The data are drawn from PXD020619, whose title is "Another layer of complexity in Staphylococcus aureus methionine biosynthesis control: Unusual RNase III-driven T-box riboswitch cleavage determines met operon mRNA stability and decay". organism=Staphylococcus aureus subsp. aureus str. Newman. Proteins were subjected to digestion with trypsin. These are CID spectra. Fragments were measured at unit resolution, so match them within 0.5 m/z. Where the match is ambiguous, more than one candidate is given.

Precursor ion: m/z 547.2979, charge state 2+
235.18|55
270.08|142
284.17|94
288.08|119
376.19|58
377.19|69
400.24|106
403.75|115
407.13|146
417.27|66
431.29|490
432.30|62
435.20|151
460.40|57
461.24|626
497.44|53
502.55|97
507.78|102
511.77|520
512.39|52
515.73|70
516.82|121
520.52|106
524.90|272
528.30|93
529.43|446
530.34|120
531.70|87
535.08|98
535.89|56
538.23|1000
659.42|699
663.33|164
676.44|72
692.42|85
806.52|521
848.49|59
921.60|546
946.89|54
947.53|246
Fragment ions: 431.29 is y3, 659.42 is y5, 806.52 is y6, 403.75 is y6++, 921.60 is y7, 461.24 is y7++, 511.77 is y8++, 288.08 is b3, 435.20 is b4, 663.33 is b6, 848.49 is b7, 947.53 is b8, 528.30 is y4-H2O, 270.08 is b3-H2O, 417.27 is b4-H2O, 538.23 is parent-H2O++, 432.30 is y3 isotope
Ranking:
  ATDFIDK(cam)VK: good
Modified residues: carbamidomethylation on K7
Precursor mass error: -0.3 ppm
Explained intensity: 69%
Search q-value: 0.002
Source protein: UPF0337 protein SAV0840 (SAV0840, Q99VG5)
Position in protein: 51-59
Organism: Staphylococcus aureus
Measured neutral mass: 1092.581 Da